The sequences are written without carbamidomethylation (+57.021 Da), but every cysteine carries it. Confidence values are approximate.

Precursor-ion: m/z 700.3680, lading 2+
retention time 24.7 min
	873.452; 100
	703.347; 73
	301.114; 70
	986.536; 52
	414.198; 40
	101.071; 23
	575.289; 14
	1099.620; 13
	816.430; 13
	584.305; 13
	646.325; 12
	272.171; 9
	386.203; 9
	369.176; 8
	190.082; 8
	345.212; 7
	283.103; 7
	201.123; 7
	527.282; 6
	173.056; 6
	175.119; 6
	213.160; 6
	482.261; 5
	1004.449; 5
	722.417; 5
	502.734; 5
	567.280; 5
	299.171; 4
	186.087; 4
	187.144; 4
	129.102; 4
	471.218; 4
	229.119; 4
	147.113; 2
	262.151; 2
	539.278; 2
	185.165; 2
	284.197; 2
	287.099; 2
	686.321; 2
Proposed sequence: DGQIIGIGAGQQSR
Certainty: 99%
PTMs: none
Elemental formula: C57H98N20O21
Calculated monoisotopic mass: 1398.7215 Da
Precursor error: -0.1 ppm
Share of listed intensity explained: 84%
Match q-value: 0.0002
Order not fixed by the main ion series: D1-G2, G10-Q12
Interpreted peaks:
175.119  y1
262.151  y2
575.289  y5
646.325  y6
703.347  y7
816.430  y8
873.452  y9
986.536  y10
1099.620  y11
173.056  b2
301.114  b3
414.198  b4
527.282  b5
584.305  b6
686.321  y7-NH3
283.103  b3-H2O
567.280  b6-NH3
386.203  a4
186.087  int GQ
284.197  int IIG
299.171  int GQI
101.071  Imm-Q

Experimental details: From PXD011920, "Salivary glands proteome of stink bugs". Comparative proteomics of salivary glands from two phytophagous stink bugs, the invasive brown marmorated stink bug and the native southern green stink bug, to characterise salivary proteins potentially involved in plant-insect interactions. Salivary glands were dissected from mature females of each species and analysed by LC-MS/MS. Salivary glands of four mature females per species dissected, sonicated in extraction buffer, centrifuged; reduced, alkylated, 2D Clean-Up Kit, in-solution trypsin digestion; nanoLC-ESI Q Exactive Plus, positive mode. Sample details: material: salivary glands (mature females); extract: soluble protein, trypsin digest. Proteins were subjected to digestion with trypsin. Which instrument? Q Exactive Plus.